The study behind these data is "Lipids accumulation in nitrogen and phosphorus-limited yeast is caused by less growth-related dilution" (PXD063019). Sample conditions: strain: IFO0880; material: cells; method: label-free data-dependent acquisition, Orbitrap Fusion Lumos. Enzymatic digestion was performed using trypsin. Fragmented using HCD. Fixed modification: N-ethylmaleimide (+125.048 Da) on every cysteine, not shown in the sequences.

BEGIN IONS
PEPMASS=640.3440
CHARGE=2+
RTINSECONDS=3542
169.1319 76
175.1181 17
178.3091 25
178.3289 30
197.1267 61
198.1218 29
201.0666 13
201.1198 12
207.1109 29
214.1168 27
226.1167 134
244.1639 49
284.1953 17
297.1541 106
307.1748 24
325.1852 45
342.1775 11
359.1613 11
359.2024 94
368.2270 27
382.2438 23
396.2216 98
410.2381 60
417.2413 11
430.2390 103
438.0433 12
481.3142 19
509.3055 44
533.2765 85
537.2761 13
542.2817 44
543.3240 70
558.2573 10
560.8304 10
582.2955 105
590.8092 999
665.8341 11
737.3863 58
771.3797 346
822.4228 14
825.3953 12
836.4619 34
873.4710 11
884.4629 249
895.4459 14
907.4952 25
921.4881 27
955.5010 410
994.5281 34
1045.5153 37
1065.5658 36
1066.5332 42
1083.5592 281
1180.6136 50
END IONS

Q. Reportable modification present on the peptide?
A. No modification to report.

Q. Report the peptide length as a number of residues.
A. Number of residues: 11.

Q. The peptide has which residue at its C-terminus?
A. Residue: arginine (R).

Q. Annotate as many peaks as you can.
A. 169.13 a2, 175.12 y1, 197.13 b2, 198.12 int PQ-CO, 226.12 int PQ, 297.15 int PQA, 307.17 b3-H2O, 325.19 b3, 342.18 y3-NH3, 359.20 y3, 368.23 a4, 396.22 b4, 410.24 int PQAI, 430.24 y4, 481.31 a5, 509.31 b5, 533.28 y9-H2O 2+, 542.28 y9 2+, 543.32 y5, 582.30 y10-NH3 2+, 590.81 y10 2+, 771.38 y6, 884.46 y7, 921.49 b8, 955.50 y8, 1066.53 y9-NH3, 1083.56 y9, 1180.61 y10

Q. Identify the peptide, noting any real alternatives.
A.
1) VPQAICIAPSR [high, 99%]

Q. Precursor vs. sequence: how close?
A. Calc. m/z 640.3450, error -1.6 ppm.

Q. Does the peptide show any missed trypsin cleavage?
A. No missed sites.

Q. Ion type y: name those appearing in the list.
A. y1, y3, y4, y5, y6, y7, y8, y9 and y10.

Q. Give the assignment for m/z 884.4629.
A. m/z 884.4629 corresponds to y7, i.e. the last 7 residues (ICIAPSR), charge 1+.